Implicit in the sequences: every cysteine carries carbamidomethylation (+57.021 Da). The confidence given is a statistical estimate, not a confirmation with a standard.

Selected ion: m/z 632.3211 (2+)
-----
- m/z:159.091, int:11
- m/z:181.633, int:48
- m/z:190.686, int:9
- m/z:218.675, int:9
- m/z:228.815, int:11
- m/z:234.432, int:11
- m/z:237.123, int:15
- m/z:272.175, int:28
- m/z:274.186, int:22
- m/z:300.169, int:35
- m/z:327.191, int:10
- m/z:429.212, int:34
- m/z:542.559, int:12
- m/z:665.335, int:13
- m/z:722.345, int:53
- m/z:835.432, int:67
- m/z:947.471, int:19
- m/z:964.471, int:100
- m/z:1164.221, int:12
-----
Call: IWEIGFEDVR (99%)
Chemical formula: C59H86N14O17; Intensity explained: 67%; Bond coverage: 4 of 9; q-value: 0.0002; Protein's organism: Saccharomyces cerevisiae; Measured neutral mass: 1262.628 Da
Matched peaks:
964.471,y8
835.432,y7
722.345,y6
300.169,b2
429.212,b3
272.175,a2
274.186,y2
159.091,imm W

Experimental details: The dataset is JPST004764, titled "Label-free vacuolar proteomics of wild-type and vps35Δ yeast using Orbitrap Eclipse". Sample origin: Saccharomyces cerevisiae. Experimental condition: strain: BY4741; material: isolated vacuoles; genotype: wild type; time: stationary phase. Enzyme used for proteolysis: trypsin. These are HCD spectra acquired on Orbitrap Eclipse.